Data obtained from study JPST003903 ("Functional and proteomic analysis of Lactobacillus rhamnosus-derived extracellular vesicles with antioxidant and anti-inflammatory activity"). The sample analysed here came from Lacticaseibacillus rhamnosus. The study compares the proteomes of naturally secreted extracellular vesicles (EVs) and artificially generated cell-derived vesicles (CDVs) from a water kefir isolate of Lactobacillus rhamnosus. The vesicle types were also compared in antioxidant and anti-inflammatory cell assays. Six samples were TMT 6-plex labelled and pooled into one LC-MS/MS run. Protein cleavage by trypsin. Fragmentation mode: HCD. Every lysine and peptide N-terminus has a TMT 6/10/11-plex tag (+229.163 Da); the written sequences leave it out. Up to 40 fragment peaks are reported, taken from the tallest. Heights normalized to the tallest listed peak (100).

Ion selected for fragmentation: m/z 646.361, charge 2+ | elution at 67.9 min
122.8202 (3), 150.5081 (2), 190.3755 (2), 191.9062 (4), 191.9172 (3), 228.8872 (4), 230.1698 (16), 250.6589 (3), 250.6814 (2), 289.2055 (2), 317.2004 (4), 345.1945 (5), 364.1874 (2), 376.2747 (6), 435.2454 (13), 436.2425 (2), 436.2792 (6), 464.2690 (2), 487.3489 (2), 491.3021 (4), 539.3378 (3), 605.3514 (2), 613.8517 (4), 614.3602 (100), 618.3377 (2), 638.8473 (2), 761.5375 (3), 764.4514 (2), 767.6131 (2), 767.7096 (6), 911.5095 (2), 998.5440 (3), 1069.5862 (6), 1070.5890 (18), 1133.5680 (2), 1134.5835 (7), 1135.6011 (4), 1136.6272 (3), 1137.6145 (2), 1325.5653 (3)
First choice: SFM[+15.9949]AAYK [very likely, 90%]
Mods: oxidation on M3
Elemental formula: C54[13C]8H96N10[15N]2O15S
Matched intensity: 54%
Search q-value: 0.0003
Precursor neutral mass: 1290.707 Da
Order not fixed by the main ion series: M3-A5
Interpreted peaks: 614.36 = precursor-CH4SO++; 230.17 = tag ion; 436.28 = a(2); 376.27 = y(1); 317.20 = b(1); 539.34 = y(2); 464.27 = b(2); 289.21 = a(1); 764.45 = y(5)-CH4SO